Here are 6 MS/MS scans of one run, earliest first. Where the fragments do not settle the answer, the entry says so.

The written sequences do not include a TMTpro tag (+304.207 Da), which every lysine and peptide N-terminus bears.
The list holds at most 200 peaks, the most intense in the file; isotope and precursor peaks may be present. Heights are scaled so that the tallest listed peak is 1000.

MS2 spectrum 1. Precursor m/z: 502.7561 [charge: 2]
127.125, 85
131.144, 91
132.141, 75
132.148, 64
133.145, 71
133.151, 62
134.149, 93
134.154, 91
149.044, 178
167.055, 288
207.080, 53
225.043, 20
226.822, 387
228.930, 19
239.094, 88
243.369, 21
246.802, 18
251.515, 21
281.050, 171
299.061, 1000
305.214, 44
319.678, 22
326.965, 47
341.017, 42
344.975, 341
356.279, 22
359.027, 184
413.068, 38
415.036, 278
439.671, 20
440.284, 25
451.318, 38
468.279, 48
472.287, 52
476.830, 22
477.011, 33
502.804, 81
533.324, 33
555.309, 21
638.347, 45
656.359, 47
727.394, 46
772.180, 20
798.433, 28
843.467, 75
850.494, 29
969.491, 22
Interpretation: YSTAAGM
Probability: 80%
Neutral mass: 1003.498 Da
Fragment ions: 127.125 reporter ion, 131.144 reporter ion, 132.141 reporter ion, 132.148 reporter ion, 133.145 reporter ion, 133.151 reporter ion, 134.149 reporter ion, 134.154 reporter ion, 207.080 y2, 305.214 whole tag, 440.284 a1, 468.279 b1, 555.309 b2, 638.347 b3-H2O, 656.359 b3, 727.394 b4, 798.433 b5

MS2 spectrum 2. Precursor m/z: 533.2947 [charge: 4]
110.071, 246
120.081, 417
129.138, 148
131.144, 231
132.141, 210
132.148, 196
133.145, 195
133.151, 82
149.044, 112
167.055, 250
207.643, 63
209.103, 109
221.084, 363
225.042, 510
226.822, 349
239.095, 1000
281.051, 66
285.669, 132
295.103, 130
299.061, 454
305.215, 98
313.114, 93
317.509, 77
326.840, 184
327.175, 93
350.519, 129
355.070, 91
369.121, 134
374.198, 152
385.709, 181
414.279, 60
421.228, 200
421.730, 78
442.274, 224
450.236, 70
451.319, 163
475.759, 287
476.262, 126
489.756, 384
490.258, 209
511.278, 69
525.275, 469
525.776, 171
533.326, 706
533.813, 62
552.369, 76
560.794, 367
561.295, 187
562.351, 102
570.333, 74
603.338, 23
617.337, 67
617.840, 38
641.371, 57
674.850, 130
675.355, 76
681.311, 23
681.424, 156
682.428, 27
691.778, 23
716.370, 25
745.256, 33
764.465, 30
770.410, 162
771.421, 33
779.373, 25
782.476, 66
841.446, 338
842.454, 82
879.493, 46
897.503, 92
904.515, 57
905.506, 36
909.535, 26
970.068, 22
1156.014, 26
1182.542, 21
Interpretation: HQAEAHAAIDT[-18.0106]FTK
Probability: 70%
Other contenders: HQAEAHAAIDTFT[-18.0106]K, 10%
Same sequence; the site is what is uncertain.
Neutral mass: 2129.150 Da
Fragment ions (best match): 110.071 H immonium, 120.081 F immonium, 129.138 reporter ion, 131.144 reporter ion, 132.141 reporter ion, 132.148 reporter ion, 133.145 reporter ion, 133.151 reporter ion, 209.103 AH internal, 285.669 b2²⁺, 305.215 whole tag, 326.840 b6³⁺, 327.175 b6³⁺ isotope, 350.519 b7³⁺, 374.198 b8³⁺, 385.709 b4²⁺, 414.279 a1, 421.228 b5²⁺, 421.730 b5²⁺ isotope, 442.274 b1, 450.236 b10³⁺, 451.319 y1, 489.756 b6²⁺, 490.258 b6²⁺ isotope, 525.275 b7²⁺, 525.776 b7²⁺ isotope, 552.369 y2, 560.794 b8²⁺, 561.295 b8²⁺ isotope, 570.333 b2, 617.337 b9²⁺, 617.840 b9²⁺ isotope, 641.371 b3, 674.850 b10²⁺, 675.355 b10²⁺ isotope, 681.424 y3-H2O, 682.428 y3-H2O isotope, 716.370 b11²⁺, 764.465 y4-H2O, 770.410 b4, 782.476 y4, 841.446 b5, 842.454 b5 isotope, 879.493 y5-H2O, 897.503 y5

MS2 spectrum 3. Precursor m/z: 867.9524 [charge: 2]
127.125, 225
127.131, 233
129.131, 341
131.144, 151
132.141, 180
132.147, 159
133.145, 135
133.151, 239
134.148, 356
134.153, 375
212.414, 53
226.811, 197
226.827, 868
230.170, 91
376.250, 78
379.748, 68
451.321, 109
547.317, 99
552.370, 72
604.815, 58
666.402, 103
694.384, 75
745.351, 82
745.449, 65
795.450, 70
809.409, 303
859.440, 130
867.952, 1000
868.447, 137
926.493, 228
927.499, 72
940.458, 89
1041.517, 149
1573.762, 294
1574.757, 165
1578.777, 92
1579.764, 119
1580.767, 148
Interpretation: AGNFN[+0.9840]MENTK
Probability: 99%
Matched intensity: 69%; Backbone bonds with an ion: 8 of 9; Source protein: Protein translocase subunit SecD (secD, Q6MKZ2); Location: 226-235; Neutral mass: 1733.890 Da; Order not shown by the fragments: G2-N3
Fragment ions: 127.125 reporter ion, 127.131 reporter ion, 129.131 reporter ion, 131.144 reporter ion, 132.141 reporter ion, 132.147 reporter ion, 133.145 reporter ion, 133.151 reporter ion, 134.148 reporter ion, 134.153 reporter ion, 376.250 b1, 451.321 y1, 547.317 b3, 552.370 y2, 666.402 y3, 694.384 b4, 795.450 y4, 809.409 b5, 859.440 parent-NH3²⁺, 867.952 parent²⁺, 868.447 parent²⁺ isotope, 926.493 y5, 927.499 y5 isotope, 940.458 b6, 1041.517 y6

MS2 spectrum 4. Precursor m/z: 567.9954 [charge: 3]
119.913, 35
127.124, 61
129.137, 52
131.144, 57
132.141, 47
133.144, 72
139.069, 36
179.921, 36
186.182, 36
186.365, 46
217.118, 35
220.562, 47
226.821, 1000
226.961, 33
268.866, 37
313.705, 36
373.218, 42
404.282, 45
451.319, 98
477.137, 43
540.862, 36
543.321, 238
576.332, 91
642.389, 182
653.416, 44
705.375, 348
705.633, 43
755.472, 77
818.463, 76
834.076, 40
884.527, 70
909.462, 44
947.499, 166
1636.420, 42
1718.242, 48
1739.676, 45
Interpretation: VGDEIEIVGIRPT
Probability: 99%
Matched intensity: 48%; Backbone bonds with an ion: 9 of 12; Source protein: Elongation factor Tu (tuf, Q6MJ00); Location: 241-253; Neutral mass: 1700.964 Da; Order not shown by the fragments: G2-D3, G9-I10, P12-T13
Fragment ions: 127.124 reporter ion, 129.137 reporter ion, 131.144 reporter ion, 132.141 reporter ion, 133.144 reporter ion, 217.118 y2, 373.218 y3, 404.282 b1, 543.321 y5, 576.332 b3, 642.389 y6, 705.375 b4, 755.472 y7, 818.463 b5, 884.527 y8, 947.499 b6

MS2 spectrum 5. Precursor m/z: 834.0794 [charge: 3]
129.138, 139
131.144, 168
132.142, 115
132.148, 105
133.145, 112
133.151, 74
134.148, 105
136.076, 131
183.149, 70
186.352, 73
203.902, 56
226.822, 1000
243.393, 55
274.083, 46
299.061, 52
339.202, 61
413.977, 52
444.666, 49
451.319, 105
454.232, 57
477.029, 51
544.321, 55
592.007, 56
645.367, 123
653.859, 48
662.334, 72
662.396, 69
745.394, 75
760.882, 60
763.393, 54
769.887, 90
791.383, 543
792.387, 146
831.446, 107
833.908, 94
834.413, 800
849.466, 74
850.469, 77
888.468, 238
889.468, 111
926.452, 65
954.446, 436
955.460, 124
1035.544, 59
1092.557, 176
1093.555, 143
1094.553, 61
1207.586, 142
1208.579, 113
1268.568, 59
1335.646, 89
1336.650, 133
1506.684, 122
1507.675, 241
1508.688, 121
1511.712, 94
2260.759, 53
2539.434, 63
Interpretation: EGGGGEYPLQDGFGWTNGVVR selected as M+1
Probability: 99%
Matched intensity: 50%; Backbone bonds with an ion: 11 of 20; Neutral mass: 2499.216 Da (M+1 peak); Order not shown by the fragments: E1-G5, P8-L9, N17-R21
Fragment ions: 129.138 reporter ion, 131.144 reporter ion, 132.142 reporter ion, 132.148 reporter ion, 133.145 reporter ion, 133.151 reporter ion, 134.148 reporter ion, 136.076 Y immonium, 339.202 PLQ internal, 454.232 PLQD internal, 544.321 y5, 645.367 y6, 662.334 b5, 763.393 a6, 791.383 b6, 792.387 b6 isotope, 831.446 y7, 888.468 y8, 889.468 y8 isotope, 926.452 a7, 954.446 b7, 1035.544 y9, 1092.557 y10, 1093.555 y10 isotope, 1094.553 y10 2nd isotope, 1207.586 y11, 1208.579 y11 isotope, 1335.646 y12, 1336.650 y12 isotope

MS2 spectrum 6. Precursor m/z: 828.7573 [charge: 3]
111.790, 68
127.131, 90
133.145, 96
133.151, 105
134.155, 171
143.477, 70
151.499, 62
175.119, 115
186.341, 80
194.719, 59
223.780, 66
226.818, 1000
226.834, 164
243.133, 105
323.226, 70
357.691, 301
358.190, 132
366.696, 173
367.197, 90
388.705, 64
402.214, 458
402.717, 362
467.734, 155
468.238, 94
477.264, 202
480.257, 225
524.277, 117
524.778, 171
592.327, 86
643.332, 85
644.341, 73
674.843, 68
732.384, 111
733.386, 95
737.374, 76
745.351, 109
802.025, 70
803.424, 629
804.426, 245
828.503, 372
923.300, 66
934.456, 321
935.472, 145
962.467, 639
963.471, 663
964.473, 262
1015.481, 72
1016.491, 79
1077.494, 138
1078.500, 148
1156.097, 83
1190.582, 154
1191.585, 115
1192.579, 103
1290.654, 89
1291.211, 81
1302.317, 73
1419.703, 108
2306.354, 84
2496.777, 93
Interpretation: GDPSAAM[+15.9949]LEVLDPEQNATFR selected as M+3
Probability: 90%
Matched intensity: 41%; Backbone bonds with an ion: 7 of 19; Source protein: Lon protease 2 (lon2, Q6MGP8); Location: 439-458; Neutral mass: 2483.250 Da (M+3 peak); Order not shown by the fragments: G1-D2, P3-A5, M7-V10, P13-F19
Fragment ions: 127.131 reporter ion, 133.145 reporter ion, 133.151 reporter ion, 134.155 reporter ion, 175.119 y1, 477.264 b2, 643.332 b4-H2O, 644.341 b4-H2O isotope, 732.384 b5, 733.386 b5 isotope, 803.424 b6, 804.426 b6 isotope, 962.467 y8, 963.471 y8 isotope, 964.473 y8 2nd isotope, 1077.494 y9, 1078.500 y9 isotope, 1190.582 y10, 1191.585 y10 isotope, 1192.579 y10 2nd isotope

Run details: Cleaved with trypsin. For these measurements the instrument was Orbitrap Fusion Lumos.